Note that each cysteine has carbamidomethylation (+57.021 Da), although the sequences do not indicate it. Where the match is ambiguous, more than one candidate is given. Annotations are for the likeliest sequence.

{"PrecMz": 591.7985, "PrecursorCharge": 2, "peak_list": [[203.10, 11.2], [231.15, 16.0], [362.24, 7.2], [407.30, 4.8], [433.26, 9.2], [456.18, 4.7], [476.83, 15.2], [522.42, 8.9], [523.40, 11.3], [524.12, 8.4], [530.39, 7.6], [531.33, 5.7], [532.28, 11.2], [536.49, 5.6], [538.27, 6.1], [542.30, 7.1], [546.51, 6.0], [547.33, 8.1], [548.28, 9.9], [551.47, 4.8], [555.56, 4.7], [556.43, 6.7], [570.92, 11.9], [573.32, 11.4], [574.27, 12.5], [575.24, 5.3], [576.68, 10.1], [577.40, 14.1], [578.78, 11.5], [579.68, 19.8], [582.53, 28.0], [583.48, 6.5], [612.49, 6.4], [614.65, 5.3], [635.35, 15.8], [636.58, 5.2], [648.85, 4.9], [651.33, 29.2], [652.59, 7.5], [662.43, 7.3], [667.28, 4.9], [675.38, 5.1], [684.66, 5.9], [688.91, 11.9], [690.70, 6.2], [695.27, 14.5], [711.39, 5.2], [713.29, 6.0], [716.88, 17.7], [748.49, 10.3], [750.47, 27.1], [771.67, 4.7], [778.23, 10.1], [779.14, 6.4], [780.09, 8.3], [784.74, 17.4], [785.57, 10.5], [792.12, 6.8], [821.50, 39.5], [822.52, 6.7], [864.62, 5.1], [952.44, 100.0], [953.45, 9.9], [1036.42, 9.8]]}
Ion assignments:
  407.30 y3 +FLK
  651.33 y5 +DE
  750.47 y6 +V
  821.50 y7 +A
  952.44 y8 +M
  476.83 y8^2+
  542.30 y9^2+ +M
  231.15 b2 +VM
  362.24 b3 +M
  433.26 b4 +A
  532.28 b5 +V
  1036.42 b9
  203.10 a2
  822.52 y7 M+1
  953.45 y8 M+1
Possible sequences:
1. VMMAVDEFLK	99%
Precursor mass error: -0.0 ppm
Intensity explained: 41%
Neutral mass: 1181.582 Da
Order not fixed by the main ion series: D6-E7, F8-L9

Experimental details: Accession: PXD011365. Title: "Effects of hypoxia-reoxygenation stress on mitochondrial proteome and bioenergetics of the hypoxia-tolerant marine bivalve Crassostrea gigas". This one is from Magallana gigas. Digestion enzyme: trypsin. The fragment scans are low resolution (about ±0.5 m/z).